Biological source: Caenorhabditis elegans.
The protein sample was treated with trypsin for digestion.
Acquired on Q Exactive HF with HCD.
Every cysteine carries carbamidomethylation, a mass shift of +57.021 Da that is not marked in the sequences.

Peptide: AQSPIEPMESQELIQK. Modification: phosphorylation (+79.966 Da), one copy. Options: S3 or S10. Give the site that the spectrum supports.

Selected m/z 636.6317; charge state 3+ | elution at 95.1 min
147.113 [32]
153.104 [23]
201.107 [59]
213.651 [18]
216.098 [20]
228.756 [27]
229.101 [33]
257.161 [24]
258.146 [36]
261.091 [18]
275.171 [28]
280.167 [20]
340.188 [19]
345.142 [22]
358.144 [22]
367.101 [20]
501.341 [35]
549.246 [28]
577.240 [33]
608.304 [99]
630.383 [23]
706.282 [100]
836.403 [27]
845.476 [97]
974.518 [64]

Localized to S3: AQS(ph)PIEPMESQELIQK. On the basis of b6+ at 706.282, y7+ at 845.476 and y8+ at 974.518, the site that fits is S3, not S10.

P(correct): 0.99
Annotation: y1+ = 147.113, y2+ = 275.171, y4+ = 501.341, y5+ = 630.383, y7+ = 845.476, y8+ = 974.518, b3+ = 367.101, b5+ = 577.240, b6+ = 706.282, y2-H2O+ = 257.161, y2-NH3+ = 258.146, b6-H3PO4+ = 608.304, b8-H3PO4+ = 836.403, a5+ = 549.246, internal PM-CO = 201.107, internal SQ = 216.098, internal PM = 229.101, internal ME = 261.091, internal PIE = 340.188, internal ESQ = 345.142, internal EPM = 358.144